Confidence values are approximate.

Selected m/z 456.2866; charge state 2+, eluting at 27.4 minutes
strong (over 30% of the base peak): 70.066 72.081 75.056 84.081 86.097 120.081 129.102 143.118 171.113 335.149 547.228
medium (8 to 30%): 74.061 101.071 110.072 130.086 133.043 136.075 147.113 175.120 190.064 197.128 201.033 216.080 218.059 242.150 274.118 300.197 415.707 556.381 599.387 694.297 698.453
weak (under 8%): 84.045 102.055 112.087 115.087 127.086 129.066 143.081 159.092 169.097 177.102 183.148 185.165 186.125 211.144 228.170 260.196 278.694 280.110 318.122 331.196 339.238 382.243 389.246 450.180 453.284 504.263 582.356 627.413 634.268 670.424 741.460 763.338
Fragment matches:
immonium P	70.066
immonium V	72.081
immonium K-17	84.081
immonium L/I	86.097
y1-18	129.102
y1-17	130.086
a2	143.118
y1	147.113
b2	171.113
b3	242.150
y5^2	300.197
int. PLK[+43.0058]	382.243
y3	389.246
int. APLK[+43.0058]	453.284
y5-17	582.356
y5	599.387
y6	670.424
y7	741.460
Possible sequences:
  VAAAPLK[+43.0058]AK (prob. 90%)
Modified residues: carbamylation on K7 | Theoretical neutral mass: 910.5600 Da | Share of listed intensity explained: 44% | Bond coverage: 5 of 8 | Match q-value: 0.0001 | Protein's organism: Dreissena polymorpha | Precursor neutral mass: 910.559 Da

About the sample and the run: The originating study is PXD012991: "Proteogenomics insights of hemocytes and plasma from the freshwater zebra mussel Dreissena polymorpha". The biological material was derived from Dreissena polymorpha. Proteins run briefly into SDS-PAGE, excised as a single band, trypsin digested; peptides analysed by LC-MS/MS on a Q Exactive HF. The digesting enzyme was trypsin.